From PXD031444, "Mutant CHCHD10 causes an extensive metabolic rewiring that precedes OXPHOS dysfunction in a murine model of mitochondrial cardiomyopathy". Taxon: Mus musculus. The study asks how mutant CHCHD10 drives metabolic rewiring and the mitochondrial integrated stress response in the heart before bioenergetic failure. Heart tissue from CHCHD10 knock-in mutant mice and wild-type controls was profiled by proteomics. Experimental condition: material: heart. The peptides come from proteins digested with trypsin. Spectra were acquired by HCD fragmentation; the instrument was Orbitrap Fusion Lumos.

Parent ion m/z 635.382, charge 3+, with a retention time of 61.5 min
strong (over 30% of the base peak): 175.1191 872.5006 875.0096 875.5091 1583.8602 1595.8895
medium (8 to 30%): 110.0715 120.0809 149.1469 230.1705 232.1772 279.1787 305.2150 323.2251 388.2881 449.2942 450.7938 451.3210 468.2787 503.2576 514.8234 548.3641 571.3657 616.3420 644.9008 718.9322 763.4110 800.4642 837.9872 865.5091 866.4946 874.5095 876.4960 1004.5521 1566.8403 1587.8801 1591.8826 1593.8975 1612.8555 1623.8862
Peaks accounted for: 175.1191 is y1, 514.8234 is b3²⁺, 763.4110 is y7, 571.3657 is b4²⁺, 644.9008 is b5²⁺, 503.2576 is y5, 305.2150 is cleaved tag, 876.4960 is y8, 616.3420 is y6, 1004.5521 is y9, 468.2787 is b1, 450.7938 is b2²⁺, 120.0809 is imm. F, 865.5091 is b10²⁺, 718.9322 is y10²⁺
Candidates:
  [TMTpro]-YK[TMTpro]QIFLGGVDR, probability 0.99
Modified residues: a TMTpro tag on the N-terminus and a TMTpro tag on K2; Chemical formula: C76[13C]14H144N18[15N]4O22; Intensity explained: 31%; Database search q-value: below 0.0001; From protein: ADP/ATP translocase 1 (Slc25a4, P48962); Position in protein: 95-105; Protein's organism: Mus musculus; Observed mass: 1903.124 Da; Order not shown by the fragments: G7-D10